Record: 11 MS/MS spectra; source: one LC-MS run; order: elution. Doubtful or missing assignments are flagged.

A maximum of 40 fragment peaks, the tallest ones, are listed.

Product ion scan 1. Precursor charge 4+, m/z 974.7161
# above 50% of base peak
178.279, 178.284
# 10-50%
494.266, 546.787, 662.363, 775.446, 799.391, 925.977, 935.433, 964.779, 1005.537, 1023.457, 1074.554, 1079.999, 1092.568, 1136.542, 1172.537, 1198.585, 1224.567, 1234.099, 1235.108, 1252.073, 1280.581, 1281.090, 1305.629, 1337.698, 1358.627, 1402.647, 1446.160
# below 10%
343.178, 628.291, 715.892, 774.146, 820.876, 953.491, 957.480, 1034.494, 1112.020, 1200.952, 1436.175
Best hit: HLISPNLTESPFGGC[+71.0371]LLSENEEVSVM[+15.9949]LNEEDHIR
P(correct): 90%
Neutral mass: 3894.835 Da
Assignments: 494.266 (b_9-H2O++) | 546.787 (b_10++) | 662.363 (b_6) | 775.446 (b_7) | 925.977 (b_17++) | 935.433 (y_24+++) | 1005.537 (b_9) | 1023.457 (y_17++) | 1074.554 (b_10-H2O) | 1079.999 (y_18++) | 1092.568 (b_10) | 1136.542 (y_19++) | 1172.537 (y_9) | 1252.073 (y_21++) | 1280.581 (y_22++) | 1281.090 (y_22++ isotope) | 1358.627 (y_11) | 1402.647 (y_24++) | 1436.175 (b_26++) | 1446.160 (y_25++)

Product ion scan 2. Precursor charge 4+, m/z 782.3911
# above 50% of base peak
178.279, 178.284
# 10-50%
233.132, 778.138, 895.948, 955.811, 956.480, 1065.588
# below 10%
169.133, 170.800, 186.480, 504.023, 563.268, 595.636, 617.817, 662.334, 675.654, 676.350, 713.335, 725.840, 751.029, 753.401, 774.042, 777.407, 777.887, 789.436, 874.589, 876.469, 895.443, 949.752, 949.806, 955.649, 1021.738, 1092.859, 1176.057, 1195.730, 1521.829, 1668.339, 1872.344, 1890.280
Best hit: unassigned
Neutral mass: 3125.535 Da

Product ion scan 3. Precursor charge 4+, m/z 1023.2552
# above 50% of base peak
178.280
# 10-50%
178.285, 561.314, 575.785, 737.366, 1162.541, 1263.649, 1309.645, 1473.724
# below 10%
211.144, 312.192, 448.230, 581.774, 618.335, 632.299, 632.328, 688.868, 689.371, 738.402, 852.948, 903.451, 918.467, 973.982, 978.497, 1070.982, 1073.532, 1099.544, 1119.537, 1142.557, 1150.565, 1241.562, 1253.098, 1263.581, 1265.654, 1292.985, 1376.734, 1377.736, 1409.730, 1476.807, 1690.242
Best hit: HAPAAIGPYSQGIIVNNMFYSSGQIPLTPSGEM(ox)VNGDIK
P(correct): 90%
Neutral mass: 4088.992 Da
Assignments: 211.144 (internal-IP) | 312.192 (internal-PLT) | 448.230 (b_5) | 561.314 (b_6) | 575.785 (b_12++) | 581.774 (y_11++) | 618.335 (b_7) | 632.299 (y_12++) | 632.328 (b_13++) | 688.868 (b_14++) | 689.371 (b_14++ isotope) | 737.366 (y_14++) | 738.402 (b_15++) | 1119.537 (y_21-H2O++) | 1150.565 (b_12) | 1162.541 (y_11) | 1263.581 (y_12) | 1263.649 (b_13) | 1376.734 (b_14) | 1409.730 (y_14-CH4SO) | 1473.724 (y_14)

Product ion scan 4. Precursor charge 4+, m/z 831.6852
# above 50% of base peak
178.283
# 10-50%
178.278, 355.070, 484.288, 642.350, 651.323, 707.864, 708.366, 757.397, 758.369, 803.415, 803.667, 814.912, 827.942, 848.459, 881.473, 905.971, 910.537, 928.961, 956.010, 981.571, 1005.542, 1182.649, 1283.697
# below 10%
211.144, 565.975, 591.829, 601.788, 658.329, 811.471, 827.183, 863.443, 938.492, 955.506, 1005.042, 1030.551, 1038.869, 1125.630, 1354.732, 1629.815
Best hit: TIQDAAGKLLNAMSVKPSNAALM(ox)M(ox)TGAMLKSK
P(correct): 10%
Could also be: TIQDAAGKLLNAMSVKPSNAALMM(ox)TGAM(ox)LKSK (10%); TIQDAAGKLLNAMSVKPSNAALM(ox)MTGAM(ox)LKSK (10%)
The peaks do not settle the modification site.
Neutral mass: 3322.712 Da
Assignments (first sequence): 707.864 (b_14++) | 708.366 (b_14++ isotope) | 757.397 (b_15++) | 827.183 (parent-H2O++++) | 881.473 (b_9-NH3) | 905.971 (y_17++) | 955.506 (y_18++) | 956.010 (y_18++ isotope) | 1125.630 (b_11)

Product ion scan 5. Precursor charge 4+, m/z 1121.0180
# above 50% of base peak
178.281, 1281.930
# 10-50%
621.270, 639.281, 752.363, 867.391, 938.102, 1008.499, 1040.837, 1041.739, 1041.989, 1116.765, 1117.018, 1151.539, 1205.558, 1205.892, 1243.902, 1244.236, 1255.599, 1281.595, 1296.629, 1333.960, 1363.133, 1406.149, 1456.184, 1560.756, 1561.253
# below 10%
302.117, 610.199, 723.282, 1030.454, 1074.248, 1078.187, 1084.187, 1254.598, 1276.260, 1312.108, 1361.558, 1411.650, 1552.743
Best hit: TSMYGVLDYSDEPLVSTDYNTNPHSAVIDGLTTM(ox)VMEDRK
P(correct): 45%
Could also be: TSMYGVLDYSDEPLVSTDYNTNPHSAVIDGLTTMVM(ox)EDRK (45%)
The peaks do not settle the modification site.
Neutral mass: 4480.043 Da
Assignments (first sequence): 302.117 (b_3-H2O) | 621.270 (b_6-H2O) | 639.281 (b_6) | 752.363 (b_7) | 867.391 (b_8) | 1008.499 (y_18++) | 1030.454 (b_9) | 1040.837 (y_28+++) | 1116.765 (parent-NH3++++) | 1117.018 (parent-NH3++++ isotope) | 1205.558 (y_32+++) | 1205.892 (y_32+++ isotope) | 1243.902 (y_33+++) | 1244.236 (y_33+++ isotope) | 1254.598 (y_22++) | 1281.595 (y_34+++) | 1281.930 (y_34+++ isotope) | 1296.629 (y_11) | 1312.108 (y_23++) | 1361.558 (b_12) | 1406.149 (y_25++) | 1411.650 (y_12) | 1560.756 (y_28++) | 1561.253 (y_28++ isotope)

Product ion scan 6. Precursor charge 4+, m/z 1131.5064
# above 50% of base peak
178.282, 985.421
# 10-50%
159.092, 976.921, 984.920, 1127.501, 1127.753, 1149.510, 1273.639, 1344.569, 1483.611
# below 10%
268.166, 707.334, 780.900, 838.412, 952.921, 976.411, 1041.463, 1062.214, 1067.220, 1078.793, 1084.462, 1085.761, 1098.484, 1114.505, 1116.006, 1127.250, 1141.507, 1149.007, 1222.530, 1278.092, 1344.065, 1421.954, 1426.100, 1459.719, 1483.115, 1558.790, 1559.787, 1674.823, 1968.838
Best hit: IFPAVHYSMGGLWVDYDQM[+15.9949]TNIPGLFAAGEC[+71.0371]DYSM[+15.9949]HGGNR
P(correct): 60%
Neutral mass: 4521.996 Da
Assignments: 159.092 (immonium W) | 268.166 (internal-PAV) | 952.921 (y_18-CH4SO++) | 976.411 (y_18-NH3++) | 984.920 (y_18++) | 985.421 (y_18++ isotope) | 1041.463 (y_19++) | 1098.484 (y_20++) | 1127.250 (parent-NH3++++) | 1127.501 (parent-NH3++++ isotope) | 1127.753 (parent-NH3++++ 2nd isotope) | 1149.007 (y_21++) | 1149.510 (y_21++ isotope) | 1222.530 (y_22++) | 1273.639 (b_12) | 1278.092 (b_22++) | 1344.065 (y_24++) | 1344.569 (y_24++ isotope) | 1459.719 (b_13) | 1483.115 (y_26++) | 1483.611 (y_26++ isotope) | 1558.790 (b_14) | 1559.787 (b_14 isotope) | 1968.838 (y_18)

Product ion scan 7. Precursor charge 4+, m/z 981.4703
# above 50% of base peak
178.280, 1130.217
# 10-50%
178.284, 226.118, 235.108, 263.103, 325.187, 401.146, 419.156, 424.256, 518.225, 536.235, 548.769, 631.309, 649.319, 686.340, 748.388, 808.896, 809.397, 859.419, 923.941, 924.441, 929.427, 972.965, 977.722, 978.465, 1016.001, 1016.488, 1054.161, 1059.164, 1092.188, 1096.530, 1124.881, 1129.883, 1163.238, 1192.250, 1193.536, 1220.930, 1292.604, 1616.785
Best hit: DFSSVLVELDFHQM[+15.9949]DLALETPQVVTYQDSC[+71.0371]HLR
P(correct): 90%
Neutral mass: 3921.852 Da
Assignments: 226.118 (internal-PQ) | 235.108 (a_2) | 263.103 (b_2) | 325.187 (internal-PQV) | 419.156 (b_4-H2O) | 424.256 (internal-PQVV) | 518.225 (b_5-H2O) | 536.235 (b_5) | 631.309 (b_6-H2O) | 649.319 (b_6) | 686.340 (y_5) | 748.388 (b_7) | 808.896 (y_13++) | 809.397 (y_13++ isotope) | 859.419 (y_14++) | 923.941 (y_15++) | 924.441 (y_15++ isotope) | 929.427 (y_7) | 978.465 (y_24+++) | 1016.001 (y_17++) | 1059.164 (y_26+++) | 1092.188 (y_27+++) | 1129.883 (y_28+++) | 1130.217 (y_28+++ isotope) | 1193.536 (y_9) | 1220.930 (y_31+++) | 1292.604 (y_10) | 1616.785 (y_13)

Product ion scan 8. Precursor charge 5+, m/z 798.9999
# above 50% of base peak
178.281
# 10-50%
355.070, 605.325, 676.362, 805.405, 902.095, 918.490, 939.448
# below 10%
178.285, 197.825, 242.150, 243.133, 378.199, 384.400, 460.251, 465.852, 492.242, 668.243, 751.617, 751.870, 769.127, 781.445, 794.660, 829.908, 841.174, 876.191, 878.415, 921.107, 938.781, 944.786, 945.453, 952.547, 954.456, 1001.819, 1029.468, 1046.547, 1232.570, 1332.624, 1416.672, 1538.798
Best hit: GLTVMENLLQGHPDIQAVFAHNDEMALGALEAINSSGK
P(correct): 60%
Neutral mass: 3989.963 Da
Assignments: 242.150 (internal-ALG) | 378.199 (y_4) | 492.242 (y_5) | 605.325 (y_6) | 676.362 (y_7) | 805.405 (y_8) | 918.490 (y_9) | 921.107 (b_25+++) | 944.786 (b_26+++) | 1046.547 (y_11) | 1416.672 (b_26++)

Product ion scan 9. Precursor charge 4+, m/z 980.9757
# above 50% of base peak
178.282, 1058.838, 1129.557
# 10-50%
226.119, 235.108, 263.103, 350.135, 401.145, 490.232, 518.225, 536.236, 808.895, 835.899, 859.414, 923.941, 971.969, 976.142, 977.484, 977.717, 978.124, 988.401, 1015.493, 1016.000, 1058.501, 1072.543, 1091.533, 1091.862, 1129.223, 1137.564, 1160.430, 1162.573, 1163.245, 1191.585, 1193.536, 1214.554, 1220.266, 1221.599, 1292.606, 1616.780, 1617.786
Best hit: DFSSILVELDFHQMDLALETPQVVTYQDSC[+71.0371]HLR
P(correct): 90%
Neutral mass: 3919.874 Da
Assignments: 235.108 (a_2) | 263.103 (b_2) | 350.135 (b_3) | 808.895 (y_13++) | 859.414 (y_14++) | 923.941 (y_15++) | 971.969 (y_16-NH3++) | 1016.000 (y_17++) | 1072.543 (y_18++) | 1193.536 (y_9) | 1220.266 (y_31+++) | 1292.606 (y_10) | 1616.780 (y_13) | 1617.786 (y_13 isotope)

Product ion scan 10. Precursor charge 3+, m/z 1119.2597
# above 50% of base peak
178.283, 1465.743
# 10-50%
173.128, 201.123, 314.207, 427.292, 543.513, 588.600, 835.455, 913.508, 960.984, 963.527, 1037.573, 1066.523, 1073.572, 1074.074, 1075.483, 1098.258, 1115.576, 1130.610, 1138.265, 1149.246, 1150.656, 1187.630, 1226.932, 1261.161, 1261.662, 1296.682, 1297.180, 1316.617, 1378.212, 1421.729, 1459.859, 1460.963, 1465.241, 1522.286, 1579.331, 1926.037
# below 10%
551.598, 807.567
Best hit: TVLLSSYAFDLGYTSMFPVLLGGGELHIVQK
P(correct): 90%
Neutral mass: 3354.757 Da
Assignments: 173.128 (a_2) | 201.123 (b_2) | 314.207 (b_3) | 427.292 (b_4) | 835.455 (b_8) | 963.527 (y_18++) | 1037.573 (y_10) | 1073.572 (y_20++) | 1074.074 (y_20++ isotope) | 1150.656 (y_11) | 1187.630 (y_22++) | 1261.161 (y_23++) | 1261.662 (y_23++ isotope) | 1296.682 (y_24++) | 1297.180 (y_24++ isotope) | 1378.212 (y_25++) | 1421.729 (y_26++) | 1459.859 (y_14) | 1465.241 (y_27++) | 1465.743 (y_27++ isotope) | 1926.037 (y_18)

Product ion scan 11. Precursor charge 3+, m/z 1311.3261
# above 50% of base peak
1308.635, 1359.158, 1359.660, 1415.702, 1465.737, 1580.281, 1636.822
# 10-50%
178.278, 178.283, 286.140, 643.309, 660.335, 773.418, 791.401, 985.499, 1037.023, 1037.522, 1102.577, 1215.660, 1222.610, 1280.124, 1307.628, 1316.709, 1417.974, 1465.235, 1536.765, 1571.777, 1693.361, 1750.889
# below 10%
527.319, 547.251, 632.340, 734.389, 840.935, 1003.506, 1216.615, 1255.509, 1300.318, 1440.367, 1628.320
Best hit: EAVFNIISEVITGDNASVTYGAVDNLSSGVTTYVNRR
P(correct): 90%
Neutral mass: 3930.956 Da
Assignments: 286.140 (internal-AVD) | 791.401 (y_14++) | 840.935 (y_15++) | 985.499 (b_9-H2O) | 1003.506 (b_9) | 1037.023 (y_19++) | 1037.522 (y_19++ isotope) | 1102.577 (b_10) | 1215.660 (b_11) | 1222.610 (y_23++) | 1280.124 (y_24++) | 1308.635 (y_25++) | 1316.709 (b_12) | 1359.158 (y_26++) | 1359.660 (y_26++ isotope) | 1415.702 (y_27++) | 1465.235 (y_28++) | 1465.737 (y_28++ isotope)

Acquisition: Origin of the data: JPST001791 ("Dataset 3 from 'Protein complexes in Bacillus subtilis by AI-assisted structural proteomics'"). The analysed material came from Bacillus subtilis subsp. subtilis str. 168. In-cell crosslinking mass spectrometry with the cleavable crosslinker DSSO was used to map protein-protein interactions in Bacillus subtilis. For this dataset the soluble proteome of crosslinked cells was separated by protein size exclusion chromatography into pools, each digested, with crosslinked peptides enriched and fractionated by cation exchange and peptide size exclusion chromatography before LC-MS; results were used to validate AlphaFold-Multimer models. Experimental condition: strain: 168; material: cells, soluble proteome; treatment: in-cell crosslinking with DSSO; extract: crosslinked peptides enriched by cation exchange and size exclusion chromatography. For digestion, trypsin was used. Mass spectrometer used: Orbitrap Fusion Lumos.